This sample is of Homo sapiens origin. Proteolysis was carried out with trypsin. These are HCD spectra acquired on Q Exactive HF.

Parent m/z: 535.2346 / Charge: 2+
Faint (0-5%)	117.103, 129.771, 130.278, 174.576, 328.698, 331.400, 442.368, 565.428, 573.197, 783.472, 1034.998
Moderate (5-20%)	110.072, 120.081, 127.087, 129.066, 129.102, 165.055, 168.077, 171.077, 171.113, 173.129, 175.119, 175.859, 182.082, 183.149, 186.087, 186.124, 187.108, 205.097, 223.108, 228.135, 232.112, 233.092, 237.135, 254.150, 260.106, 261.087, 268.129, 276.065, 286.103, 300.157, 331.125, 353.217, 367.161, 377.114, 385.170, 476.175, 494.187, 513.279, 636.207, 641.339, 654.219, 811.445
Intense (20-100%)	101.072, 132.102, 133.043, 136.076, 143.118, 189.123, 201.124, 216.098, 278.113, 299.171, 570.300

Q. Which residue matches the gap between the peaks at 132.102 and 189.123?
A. The spacing comes out at 57.021. That corresponds to glycine (G), residue mass 57.021.

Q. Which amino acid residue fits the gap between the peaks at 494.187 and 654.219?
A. The observed gap, 160.032, agrees with the residue mass of cysteine (C) with carbamidomethylation, 160.031.

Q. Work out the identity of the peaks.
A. 101.072 is Q immonium, 132.102 is y1, 133.043 is C(cam) immonium, 136.076 is Y immonium, 171.113 is y2-H2O, 189.123 is y2, 260.106 is b2-H2O, 261.087 is b2-NH3, 278.113 is b2, 299.171 is y3-H2O, 300.157 is y3-NH3, 331.125 is int(NTD), 377.114 is int(TDC(cam)), 476.175 is b4-H2O, 494.187 is b4, 636.207 is b5-H2O, 654.219 is b5

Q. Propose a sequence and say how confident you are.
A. YNTDC(cam)VQGL
Estimated probability: 99%

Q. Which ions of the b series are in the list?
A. b2, b4 and b5.

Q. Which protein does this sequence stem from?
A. Sodium/potassium-transporting ATPase subunit alpha-3 (ATP1A3, P13637), residues 45 to 53.

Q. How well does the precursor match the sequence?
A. m/z calculated: 535.2346. Resulting error: 0.0 ppm.